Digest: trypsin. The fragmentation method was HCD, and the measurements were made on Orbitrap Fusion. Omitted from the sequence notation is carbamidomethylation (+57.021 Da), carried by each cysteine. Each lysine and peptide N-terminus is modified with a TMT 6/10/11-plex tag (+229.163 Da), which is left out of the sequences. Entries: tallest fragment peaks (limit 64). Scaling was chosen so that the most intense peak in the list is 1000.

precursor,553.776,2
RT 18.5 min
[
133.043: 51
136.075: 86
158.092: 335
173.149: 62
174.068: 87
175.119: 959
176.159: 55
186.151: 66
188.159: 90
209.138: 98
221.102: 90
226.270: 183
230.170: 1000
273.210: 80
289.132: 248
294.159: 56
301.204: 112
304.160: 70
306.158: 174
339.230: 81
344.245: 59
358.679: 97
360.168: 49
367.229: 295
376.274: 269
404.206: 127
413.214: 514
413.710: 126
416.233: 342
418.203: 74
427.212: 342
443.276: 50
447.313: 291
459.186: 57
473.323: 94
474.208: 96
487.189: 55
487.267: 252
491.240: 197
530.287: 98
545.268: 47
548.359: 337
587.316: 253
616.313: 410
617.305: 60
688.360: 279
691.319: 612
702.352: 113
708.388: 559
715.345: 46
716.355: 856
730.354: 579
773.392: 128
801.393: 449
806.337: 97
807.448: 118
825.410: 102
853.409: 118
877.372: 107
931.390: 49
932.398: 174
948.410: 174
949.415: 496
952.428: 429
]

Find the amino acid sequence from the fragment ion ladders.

Precursor m/z = 553.776, charge = 2+, neutral mass = 1105.537 Da.

y series, reading in from the C-terminus, initial value water plus a proton (19.018):
y1 175.119: +156.101 = R
y2 306.158: +131.039 = M
y4 491.240: +185.082 = perhaps A + N, or G + Q (order unknown)
y6 691.319: +200.079 = perhaps A + E (order unknown)
y7 806.337: +115.018 = D
What is left from the last y ion to MH+: 300.21 = A with the terminal +229.16

In the b series, reading runs from the N-terminus and begins at a proton (1.007):
b1 301.204: +300.197 = A with the terminal +229.16
b2 416.233: +115.029 = D
b3 487.267: +71.034 = A
b4 616.313: +129.046 = E
b5 730.354: +114.041 = N
b6 801.393: +71.039 = A
From the final b ion to the whole peptide (MH+ minus water): 287.14 = perhaps M + R, or T + W (order unknown)

The spectrum is assigned to ADAENAMR, calculated mass 1105.539 Da.

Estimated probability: 99%
Assignments: 158.092 -> y1-NH3; 175.119 -> y1; 230.170 -> tag ion; 273.210 -> a1; 289.132 -> y2-NH3; 301.204 -> b1; 306.158 -> y2; 360.168 -> y3-NH3; 416.233 -> b2; 474.208 -> y4-NH3; 487.267 -> b3; 491.240 -> y4; 545.268 -> parent-NH3++; 616.313 -> b4; 691.319 -> y6; 730.354 -> b5; 773.392 -> a6; 801.393 -> b6; 806.337 -> y7